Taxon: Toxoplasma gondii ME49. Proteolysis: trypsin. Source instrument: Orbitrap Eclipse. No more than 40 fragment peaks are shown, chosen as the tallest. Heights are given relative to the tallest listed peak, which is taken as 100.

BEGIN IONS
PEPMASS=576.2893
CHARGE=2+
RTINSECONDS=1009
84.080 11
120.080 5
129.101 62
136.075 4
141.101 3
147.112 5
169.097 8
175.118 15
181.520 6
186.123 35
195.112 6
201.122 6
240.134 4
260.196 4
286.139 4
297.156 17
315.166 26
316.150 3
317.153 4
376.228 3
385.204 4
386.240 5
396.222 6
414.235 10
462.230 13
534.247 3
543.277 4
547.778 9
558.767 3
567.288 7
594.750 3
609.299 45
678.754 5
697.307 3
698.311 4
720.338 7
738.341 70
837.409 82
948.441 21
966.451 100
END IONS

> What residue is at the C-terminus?
Arginine, i.e. R.

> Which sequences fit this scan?
1. GKEVEFSAER, probability 99%

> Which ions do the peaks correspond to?
966.451 y8, 837.409 y7, 738.341 y6, 609.299 y5, 186.123 b2, 315.166 b3, 948.441 y8-H2O, 297.156 b3-H2O, 175.118 y1, 462.230 y4, 84.080 imm K-NH3, 414.235 b4, 547.778 y9++, 169.097 b2-NH3, 567.288 precursor-H2O++, 720.338 y6-H2O, 396.222 b4-H2O, 386.240 a4, 120.080 imm F, 543.277 b5

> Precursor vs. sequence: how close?
m/z (calc) = 576.2882; error = +1.9 ppm.

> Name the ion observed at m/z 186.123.
The peak at m/z 186.123 is the ion b2, which here means the first 2 residues (GK), charge 1+.

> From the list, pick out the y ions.
y1, y4, y5, y6, y7, y8 and y9.